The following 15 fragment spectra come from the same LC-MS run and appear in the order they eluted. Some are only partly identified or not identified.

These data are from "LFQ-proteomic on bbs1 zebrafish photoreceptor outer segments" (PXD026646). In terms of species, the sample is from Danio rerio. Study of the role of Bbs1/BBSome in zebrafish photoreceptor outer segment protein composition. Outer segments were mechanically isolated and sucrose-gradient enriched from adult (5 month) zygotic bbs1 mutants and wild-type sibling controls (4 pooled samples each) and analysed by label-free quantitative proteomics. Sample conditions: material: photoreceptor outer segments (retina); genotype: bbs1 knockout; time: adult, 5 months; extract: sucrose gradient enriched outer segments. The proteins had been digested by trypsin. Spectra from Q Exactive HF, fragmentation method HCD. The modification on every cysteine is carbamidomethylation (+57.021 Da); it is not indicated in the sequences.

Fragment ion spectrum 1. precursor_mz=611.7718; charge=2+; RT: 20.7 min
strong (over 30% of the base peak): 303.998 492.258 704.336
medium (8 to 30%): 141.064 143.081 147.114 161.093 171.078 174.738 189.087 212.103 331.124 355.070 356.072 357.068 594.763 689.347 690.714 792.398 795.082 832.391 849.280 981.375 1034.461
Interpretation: STSDQPDGPYR (prob. 0.85)
Fragment ions: 161.093 [a2+]; 171.078 [b2-H2O+]; 189.087 [b2+]; 331.124 [internal-SDQ]; 492.258 [y4+]; 704.336 [y6+]; 832.391 [y7+]; 1034.461 [y9+]

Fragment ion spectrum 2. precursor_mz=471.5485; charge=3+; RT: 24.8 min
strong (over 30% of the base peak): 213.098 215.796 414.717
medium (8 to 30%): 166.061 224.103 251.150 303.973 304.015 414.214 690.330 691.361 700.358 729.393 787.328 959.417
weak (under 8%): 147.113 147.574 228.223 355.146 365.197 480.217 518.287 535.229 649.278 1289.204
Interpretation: none found

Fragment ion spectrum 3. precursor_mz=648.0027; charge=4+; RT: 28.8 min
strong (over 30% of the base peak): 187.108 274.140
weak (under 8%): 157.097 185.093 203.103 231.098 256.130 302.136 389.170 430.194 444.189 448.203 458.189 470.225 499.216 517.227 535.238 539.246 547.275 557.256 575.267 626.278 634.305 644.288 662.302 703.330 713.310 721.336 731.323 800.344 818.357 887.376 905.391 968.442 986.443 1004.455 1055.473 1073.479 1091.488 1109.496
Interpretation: no peptide assigned
Some peaks fit a peptide that may have been co-isolated: TEASSVSSSSVSPA [z=2] - 187.108 [y2+]; 231.098 [b2+]; 274.140 [y3+]; 302.136 [b3+]; 389.170 [b4+]; 547.275 [y6+]; 575.267 [b6+]; 634.305 [y7+]; 662.302 [b7+]; 721.336 [y8+]; 1109.496 [b12+]

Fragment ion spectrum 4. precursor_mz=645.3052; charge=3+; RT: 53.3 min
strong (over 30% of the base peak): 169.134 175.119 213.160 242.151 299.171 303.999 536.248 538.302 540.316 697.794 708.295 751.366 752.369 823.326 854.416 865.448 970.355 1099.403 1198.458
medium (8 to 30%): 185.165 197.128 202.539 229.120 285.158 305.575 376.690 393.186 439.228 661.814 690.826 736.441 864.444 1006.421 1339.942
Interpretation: IQVAQPVVEM(+15.99)DGDEMTR (prob. 0.99)
Fragment ions: 175.119 [y1+]; 242.151 [b2+]; 299.171 [internal-QVA]; 536.248 [y4+]; 540.316 [b5+]; 697.794 [y12++]; 708.295 [y6+]; 736.441 [b7+]; 823.326 [y7+]; 970.355 [y8+]; 1099.403 [y9+]; 1198.458 [y10+]

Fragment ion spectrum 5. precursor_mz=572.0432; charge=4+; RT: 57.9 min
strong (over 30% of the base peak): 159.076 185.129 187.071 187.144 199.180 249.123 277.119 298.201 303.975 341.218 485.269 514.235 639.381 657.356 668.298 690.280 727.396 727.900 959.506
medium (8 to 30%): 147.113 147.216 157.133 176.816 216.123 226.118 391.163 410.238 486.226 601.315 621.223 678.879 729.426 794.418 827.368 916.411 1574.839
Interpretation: no peptide assigned

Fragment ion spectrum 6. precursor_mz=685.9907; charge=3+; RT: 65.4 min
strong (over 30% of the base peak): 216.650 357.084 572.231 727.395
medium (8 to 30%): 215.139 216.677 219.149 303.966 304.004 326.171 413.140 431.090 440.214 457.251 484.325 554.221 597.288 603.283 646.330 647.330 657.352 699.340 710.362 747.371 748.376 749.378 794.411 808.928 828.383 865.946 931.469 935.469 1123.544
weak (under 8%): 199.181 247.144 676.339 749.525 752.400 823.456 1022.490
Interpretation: LRGEDQEEEM(+15.99)LIDYATK (prob. 0.90)
Fragment ions: 597.288 [y5+]; 699.340 [b6+]; 710.362 [y6+]; 823.456 [y7+]; 828.383 [b7+]

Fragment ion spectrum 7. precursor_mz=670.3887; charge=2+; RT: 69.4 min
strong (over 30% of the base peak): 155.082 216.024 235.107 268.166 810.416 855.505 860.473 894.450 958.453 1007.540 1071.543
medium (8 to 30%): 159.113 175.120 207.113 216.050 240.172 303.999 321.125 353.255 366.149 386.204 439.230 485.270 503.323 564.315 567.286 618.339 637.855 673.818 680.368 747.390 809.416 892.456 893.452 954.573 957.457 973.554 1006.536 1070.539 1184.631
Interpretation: SGIQVPATAVAGLR (prob. 0.60)
Fragment ions: 175.120 [y1+]; 386.204 [b4+]; 485.270 [b5+]; 564.315 [b6-H2O+]; 855.505 [y9+]; 954.573 [y10+]
Apparently also in the isolation window: GPILM(+15.99)ELQTYR [z=2] - 155.082 [b2+]; 268.166 [b3+]; 439.230 [y3+]; 567.286 [y4+]; 680.368 [y5+]; 809.416 [y6+]

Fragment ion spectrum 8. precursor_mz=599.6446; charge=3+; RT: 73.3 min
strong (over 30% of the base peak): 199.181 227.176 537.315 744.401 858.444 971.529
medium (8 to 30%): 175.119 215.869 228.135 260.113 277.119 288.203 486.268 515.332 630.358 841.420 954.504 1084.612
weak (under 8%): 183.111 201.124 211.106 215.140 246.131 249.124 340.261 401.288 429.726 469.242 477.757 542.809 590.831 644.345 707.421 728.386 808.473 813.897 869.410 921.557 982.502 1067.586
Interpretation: no peptide assigned

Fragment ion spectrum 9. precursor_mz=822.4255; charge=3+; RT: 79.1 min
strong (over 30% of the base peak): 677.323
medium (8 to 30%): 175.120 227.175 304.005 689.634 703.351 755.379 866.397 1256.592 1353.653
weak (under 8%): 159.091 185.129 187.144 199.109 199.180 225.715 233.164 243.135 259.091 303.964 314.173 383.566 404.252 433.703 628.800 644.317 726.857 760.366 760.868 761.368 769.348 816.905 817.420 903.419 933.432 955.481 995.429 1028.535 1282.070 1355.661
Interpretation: LLIESDTLAGVPPAISEGDHSSTR (prob. 0.90)
Fragment ions: 175.120 [y1+]; 185.129 [internal-LA]; 199.180 [a2+]; 227.175 [b2+]; 243.135 [internal-IE]; 628.800 [y12++]; 677.323 [y13++]; 726.857 [y14++]; 755.379 [y15++]; 955.481 [y19++]; 1256.592 [y12+]; 1353.653 [y13+]

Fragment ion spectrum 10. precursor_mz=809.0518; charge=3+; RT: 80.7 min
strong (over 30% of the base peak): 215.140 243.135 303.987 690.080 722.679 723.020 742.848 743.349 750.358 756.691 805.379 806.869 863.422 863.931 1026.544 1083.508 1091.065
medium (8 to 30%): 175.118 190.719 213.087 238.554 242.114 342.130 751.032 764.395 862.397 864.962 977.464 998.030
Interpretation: ASTPDEVLQLWDQHGGTGSEAAR (prob. 0.90)
Fragment ions: 175.118 [y1+]; 242.114 [b3-H2O+]; 342.130 [internal-PDE]; 722.679 [y20+++]; 742.848 [y14++]; 743.349 [y14++ isotope]; 805.379 [y9+]; 806.869 [y15++]; 863.422 [y16++]; 863.931 [y16++ isotope]; 977.464 [y18++]; 1083.508 [y20++]

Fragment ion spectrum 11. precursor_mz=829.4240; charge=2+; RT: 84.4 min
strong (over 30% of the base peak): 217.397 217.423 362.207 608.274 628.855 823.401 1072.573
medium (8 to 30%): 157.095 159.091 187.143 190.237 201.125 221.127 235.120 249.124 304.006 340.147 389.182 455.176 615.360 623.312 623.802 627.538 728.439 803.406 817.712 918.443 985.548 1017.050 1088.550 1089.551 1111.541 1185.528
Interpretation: ELDDISQEIAQLQR (prob. 0.90)
Fragment ions: 340.147 [b3-H2O+]; 455.176 [b4-H2O+]; 615.360 [y5+]; 728.439 [y6+]; 985.548 [y8+]; 1072.573 [y9+]

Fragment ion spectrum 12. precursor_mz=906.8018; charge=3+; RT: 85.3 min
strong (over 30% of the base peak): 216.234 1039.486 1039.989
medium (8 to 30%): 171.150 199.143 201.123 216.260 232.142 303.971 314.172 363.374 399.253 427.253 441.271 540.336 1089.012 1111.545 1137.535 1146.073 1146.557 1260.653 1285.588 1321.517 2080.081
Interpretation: unidentified

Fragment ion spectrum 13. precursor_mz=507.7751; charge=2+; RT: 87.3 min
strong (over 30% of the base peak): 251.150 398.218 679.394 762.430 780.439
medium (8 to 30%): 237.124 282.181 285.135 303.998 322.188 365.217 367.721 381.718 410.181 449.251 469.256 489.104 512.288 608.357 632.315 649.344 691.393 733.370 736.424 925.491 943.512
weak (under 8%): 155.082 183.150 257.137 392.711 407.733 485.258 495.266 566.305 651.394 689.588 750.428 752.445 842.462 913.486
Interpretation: HFLPLMEK (prob. 0.25)
Fragment ions: 257.137 [a2+]; 285.135 [b2+]; 398.218 [b3+]; 495.266 [b4+]; 608.357 [b5+]

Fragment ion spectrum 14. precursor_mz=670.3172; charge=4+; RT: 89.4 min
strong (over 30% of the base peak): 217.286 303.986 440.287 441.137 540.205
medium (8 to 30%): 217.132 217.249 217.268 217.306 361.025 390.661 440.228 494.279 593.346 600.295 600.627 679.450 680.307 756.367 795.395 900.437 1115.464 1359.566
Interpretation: unknown

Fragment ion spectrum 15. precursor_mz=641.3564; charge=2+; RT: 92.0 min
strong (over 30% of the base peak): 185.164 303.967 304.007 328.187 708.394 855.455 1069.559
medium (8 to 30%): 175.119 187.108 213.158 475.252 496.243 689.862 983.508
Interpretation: VLDVFLVEGYK (prob. 0.85)
Fragment ions: 185.164 [a2+]; 213.158 [b2+]; 328.187 [b3+]; 475.252 [internal-LDVF]; 496.243 [y4+]; 708.394 [y6+]; 855.455 [y7+]; 1069.559 [y9+]